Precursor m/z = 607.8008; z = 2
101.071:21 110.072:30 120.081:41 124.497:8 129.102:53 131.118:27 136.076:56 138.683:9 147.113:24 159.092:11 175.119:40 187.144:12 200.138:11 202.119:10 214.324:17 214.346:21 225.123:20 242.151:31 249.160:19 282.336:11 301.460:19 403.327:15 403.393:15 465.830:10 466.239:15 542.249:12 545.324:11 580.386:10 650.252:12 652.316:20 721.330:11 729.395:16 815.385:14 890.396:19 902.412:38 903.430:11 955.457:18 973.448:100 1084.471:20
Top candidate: LQASYWYQR (99%)
Modifications: none; Formula: C57H79N15O15; Error: -0.8 ppm; Intensity explained: 46%; Bond coverage: 6 of 8; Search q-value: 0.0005; Measured neutral mass: 1213.587 Da
Marked peaks: 973.448 = y7, 136.076 = imm. Y, 175.119 = y1, 902.412 = y6, 242.151 = b2, 101.071 = imm. Q, 1084.471 = y8-NH3, 225.123 = b2-NH3, 652.316 = y4, 466.239 = y3, 815.385 = y5, 542.249 = y8-H2O 2+, 159.092 = imm. W

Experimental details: The origin of the sample is Sus scrofa domesticus. Proteins were cut into peptides with trypsin. The spectra come from Q Exactive HF, and fragmentation was by HCD.